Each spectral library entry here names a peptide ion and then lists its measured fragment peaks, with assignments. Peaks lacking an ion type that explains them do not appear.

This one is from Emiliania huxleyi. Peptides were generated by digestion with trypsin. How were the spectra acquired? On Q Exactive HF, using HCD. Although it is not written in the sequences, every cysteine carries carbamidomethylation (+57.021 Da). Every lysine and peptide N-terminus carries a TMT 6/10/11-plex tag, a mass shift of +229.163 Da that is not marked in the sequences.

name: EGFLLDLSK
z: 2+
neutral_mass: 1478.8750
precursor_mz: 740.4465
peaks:
1121.675  0.04 <y8+>
1017.581  0.04 <b7+>
917.587  0.06 <y6+>
904.498  0.31 <b6+>
804.503  0.05 <y5+>
789.470  0.07 <b5+>
691.420  0.08 <y4+>
676.387  0.21 <b4+>
648.393  0.07 <a4+>
576.392  0.35 <y3+>
563.303  0.33 <b3+>
535.309  0.23 <a3+>
463.308  0.18 <y2+>
416.235  0.20 <b2+>
376.276  0.49 <y1+>
359.213  0.23 <b1+>
342.203  0.01 <internal LLD>
331.218  0.18 <a1+>
230.170  1.00 <intact tag>
120.081  0.28 <imm(F)>
$$$$
ID confidence: high

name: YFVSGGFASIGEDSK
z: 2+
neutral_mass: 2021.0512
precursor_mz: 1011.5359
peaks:
1383.696  0.01 <y12+>
1127.572  0.02 <b9-H2O+>
1058.553  0.04 <b8+>
1035.550  0.02 <y8+>
987.512  0.03 <b7+>
964.516  0.04 <y7+>
959.520  0.04 <a7+>
877.484  0.02 <y6+>
840.445  0.05 <b6+>
783.425  0.02 <b5+>
764.398  0.07 <y5+>
726.402  0.04 <b4+>
639.371  0.14 <b3+>
611.375  0.06 <a3+>
578.336  0.05 <y3+>
540.302  0.29 <b2+>
512.307  0.16 <a2+>
463.308  0.39 <y2+>
393.234  0.39 <b1+>
376.276  0.12 <y1+>
365.239  0.21 <a1+>
230.170  1.00 <intact tag>
136.076  0.06 <imm(Y)>
120.081  0.07 <imm(F)>
$$$$
ID confidence: high

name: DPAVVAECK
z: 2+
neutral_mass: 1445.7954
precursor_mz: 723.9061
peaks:
1102.614  0.07 <y8+>
835.457  0.05 <y5+>
736.387  0.06 <y4+>
711.424  0.04 <b5+>
665.349  0.04 <y3+>
612.355  0.10 <b4+>
584.360  0.05 <a4+>
536.307  0.09 <y2+>
513.287  0.08 <b3+>
485.292  0.05 <a3+>
442.250  0.03 <b2+>
376.276  0.19 <y1+>
345.197  0.36 <b1+>
317.202  0.03 <a1+>
268.166  0.07 <internal PAV>
230.170  1.00 <intact tag>
$$$$
ID confidence: high

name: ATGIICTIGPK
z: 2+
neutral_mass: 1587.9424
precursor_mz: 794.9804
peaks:
946.523  0.04 <b7+>
904.511  0.02 <y6+>
845.475  0.03 <b6+>
685.446  0.05 <b5+>
643.435  0.06 <y4+>
572.361  0.13 <b4+>
544.366  0.26 <a4+>
530.350  0.18 <y3+>
473.329  0.15 <y2+>
459.277  0.17 <b3+>
402.255  0.07 <b2+>
376.276  0.27 <y1+>
374.261  0.02 <a2+>
301.208  0.39 <b1+>
273.213  0.20 <a1+>
230.170  1.00 <intact tag>
$$$$
ID confidence: high

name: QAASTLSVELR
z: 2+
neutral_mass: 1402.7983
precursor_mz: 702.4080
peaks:
1116.611  0.03 <b9+>
1046.585  0.06 <y10+>
975.549  0.02 <y9+>
969.555  0.02 <b8-H2O+>
888.500  0.04 <b7+>
870.489  0.05 <b7-H2O+>
801.468  0.03 <b6+>
688.384  0.07 <b5+>
670.374  0.08 <b5-H2O+>
587.336  0.06 <b4+>
500.303  0.10 <b3+>
429.266  0.12 <b2+>
401.272  0.03 <a2+>
358.229  0.22 <b1+>
330.234  0.12 <a1+>
288.203  0.34 <y2+>
271.177  0.06 <y2-NH3+>
230.171  1.00 <intact tag>
230.114  0.02 <internal AAS>
212.103  0.03 <internal AAS-H2O>
175.119  0.47 <y1+>
158.093  0.14 <y1-NH3+>
157.109  0.03 <y1-H2O+>
112.087  0.03 <imm(R-NH3)>
$$$$
ID confidence: high

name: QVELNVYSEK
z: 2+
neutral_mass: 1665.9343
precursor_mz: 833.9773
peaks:
1081.608  0.01 <y7+>
1075.596  0.01 <b7+>
968.525  0.04 <y6+>
912.535  0.03 <b6+>
813.467  0.07 <b5+>
755.415  0.06 <y4+>
699.424  0.04 <b4+>
592.351  0.07 <y3+>
586.340  0.14 <b3+>
558.345  0.04 <a3+>
505.319  0.04 <y2+>
457.297  0.10 <b2+>
429.303  0.04 <a2+>
376.276  0.22 <y1+>
358.229  0.28 <b1+>
330.234  0.12 <a1+>
230.170  1.00 <intact tag>
136.076  0.06 <imm(Y)>
$$$$
ID confidence: high